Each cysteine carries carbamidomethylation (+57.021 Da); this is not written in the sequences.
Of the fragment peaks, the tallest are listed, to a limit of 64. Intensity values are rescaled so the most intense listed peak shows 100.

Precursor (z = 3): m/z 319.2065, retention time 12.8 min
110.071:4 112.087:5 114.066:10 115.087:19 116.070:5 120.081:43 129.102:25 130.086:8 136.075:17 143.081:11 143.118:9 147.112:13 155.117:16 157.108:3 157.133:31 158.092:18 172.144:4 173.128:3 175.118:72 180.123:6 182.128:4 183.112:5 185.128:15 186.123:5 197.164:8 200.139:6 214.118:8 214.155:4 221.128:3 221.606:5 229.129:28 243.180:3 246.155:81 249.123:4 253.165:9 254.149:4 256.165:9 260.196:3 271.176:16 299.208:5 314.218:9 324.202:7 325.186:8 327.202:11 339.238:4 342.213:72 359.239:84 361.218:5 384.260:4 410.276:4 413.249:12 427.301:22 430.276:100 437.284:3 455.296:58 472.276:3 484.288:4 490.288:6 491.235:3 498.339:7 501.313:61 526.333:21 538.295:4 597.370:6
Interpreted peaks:
| m/z | ion |
|---|---|
| 175.12 | y1 +R |
| 359.24 | y3 +AL |
| 180.12 | y3 2+ |
| 430.28 | y4 +A |
| 501.31 | y5 +A |
| 455.30 | b4 |
| 526.33 | b5 +A |
| 597.37 | b6 +A |
| 157.11 | y1-H2O |
| 158.09 | y1-NH3 |
| 271.18 | y2-NH3 |
| 342.21 | y3-NH3 |
| 413.25 | y4-NH3 |
| 484.29 | y5-NH3 |
| 120.08 | b2-H2O 2+ |
| 437.28 | b4-H2O |
| 427.30 | a4 |
| 498.34 | a5 |
| 115.09 | internal-AA-CO |
| 143.08 | internal-AA |
| 157.13 | internal-AL-CO |
| 185.13 | internal-AL |
| 214.12 | internal-AAA |
| 256.17 | internal-AAL |
| 327.20 | internal-QVV |
| 112.09 | imm(R-NH3) |
Interpretation: KQVVAAALR
Chance of being right: 95%
Elemental formula: C42H78N14O11
Calculated monoisotopic mass: 954.5974 Da
Precursor mass error: +0.2 ppm
Share of listed intensity explained: 67%
Bonds covered: 4 of 8
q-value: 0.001

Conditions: Ancient human dental calculus specimens were analysed to compare how the demineralisation acid (EDTA or HCl) and the protein extraction method (ultrafiltration, acetone precipitation or SP3 magnetic beads) affect recovered proteome complexity and sequence coverage. Soluble and insoluble (GuHCl) protein fractions were processed separately or pooled, with extraction blanks run alongside. Sample conditions: organism: Homo sapiens; material: ancient dental calculus; protein fraction: insoluble (GuHCl). Protein cleavage by trypsin.